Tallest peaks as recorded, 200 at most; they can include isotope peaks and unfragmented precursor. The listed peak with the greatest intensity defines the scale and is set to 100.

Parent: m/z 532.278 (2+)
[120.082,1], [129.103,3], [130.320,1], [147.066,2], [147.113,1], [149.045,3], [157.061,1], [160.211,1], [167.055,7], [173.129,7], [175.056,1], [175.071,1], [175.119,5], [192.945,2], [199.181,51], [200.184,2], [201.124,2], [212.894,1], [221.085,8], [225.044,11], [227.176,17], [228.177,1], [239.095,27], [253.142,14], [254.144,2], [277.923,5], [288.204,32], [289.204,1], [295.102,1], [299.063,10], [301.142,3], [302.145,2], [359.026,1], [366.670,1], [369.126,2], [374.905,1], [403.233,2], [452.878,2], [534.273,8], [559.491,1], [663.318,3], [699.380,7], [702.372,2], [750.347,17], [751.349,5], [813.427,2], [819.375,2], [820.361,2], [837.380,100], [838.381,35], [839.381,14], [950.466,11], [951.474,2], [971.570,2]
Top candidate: LLSSEMDLR, probability 99%
PTMs: none; Molecular formula: C44H78N12O16S; Monoisotopic mass: 1062.5379 Da; Species: Homo sapiens; Observed mass: 1062.541 Da
Marked peaks: y1 175.119; y2 288.204; y3 403.233; y4 534.273; y5 663.318; y6 750.347; y7 837.380; y8 950.466; b2 227.176; y6-H2O(2+) 366.670; y7-H2O 819.375; y7-NH3 820.361; a2 199.181; internal-SS-H2O 157.061; internal-LS-CO 173.129; internal-SS 175.071; internal-LS 201.124; a2 M+1 200.184; b2 M+1 228.177; y2 M+1 289.204; y6 M+1 751.349; y7 M+1 838.381; y7 M+2 839.381; y8 M+1 951.474

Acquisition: Sample from Homo sapiens. Digestion of the proteins employed trypsin. These are HCD spectra.